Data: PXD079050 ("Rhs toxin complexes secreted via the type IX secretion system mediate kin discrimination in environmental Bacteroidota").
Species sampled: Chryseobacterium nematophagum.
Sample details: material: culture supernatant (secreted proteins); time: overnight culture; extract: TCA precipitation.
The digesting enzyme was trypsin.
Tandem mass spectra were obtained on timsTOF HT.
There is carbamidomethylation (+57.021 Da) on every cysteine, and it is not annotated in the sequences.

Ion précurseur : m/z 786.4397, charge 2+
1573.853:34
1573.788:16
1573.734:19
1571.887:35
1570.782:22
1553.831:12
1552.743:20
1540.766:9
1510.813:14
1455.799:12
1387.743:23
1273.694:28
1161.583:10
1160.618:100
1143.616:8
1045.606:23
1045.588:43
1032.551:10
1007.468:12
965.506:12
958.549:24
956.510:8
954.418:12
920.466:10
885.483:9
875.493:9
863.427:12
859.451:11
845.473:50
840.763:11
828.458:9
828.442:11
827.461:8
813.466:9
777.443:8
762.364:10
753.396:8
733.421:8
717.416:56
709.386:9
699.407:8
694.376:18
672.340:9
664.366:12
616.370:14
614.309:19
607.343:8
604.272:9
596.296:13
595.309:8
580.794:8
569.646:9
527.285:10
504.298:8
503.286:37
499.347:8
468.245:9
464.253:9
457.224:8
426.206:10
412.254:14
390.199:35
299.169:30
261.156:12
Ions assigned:
y2 +NK	261.156
y3 +E	390.199
y4 +I	503.286
y5 +L	616.370
y6 +T	717.416
y7 +Q	845.473
y8 +I	958.549
y9 +S	1045.588
y10 +D	1160.618
y11 +L	1273.694
y12 +N	1387.743
y12^2+	694.376
b3 +AIN	299.169
b4 +L	412.254
b5 +D	527.285
b6 +S	614.309
b9 +IQT	956.510
y6-H2O	699.407
y7-H2O	827.461
y7-NH3	828.442
b6-H2O	596.296
b7-H2O	709.386
p-H2O^2+	777.443
Putative peptide: AINLDSIQTLIENK
Confidence: 0.99
Lower-ranked matches: none close
Mods: none
Calculated mass: 1570.8566 Da
Mass error: +5.2 ppm
Intensity explained: 54%
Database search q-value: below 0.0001
Species: Chryseobacterium nematophagum
Stretches of unproven order: A1-I2, N13-K14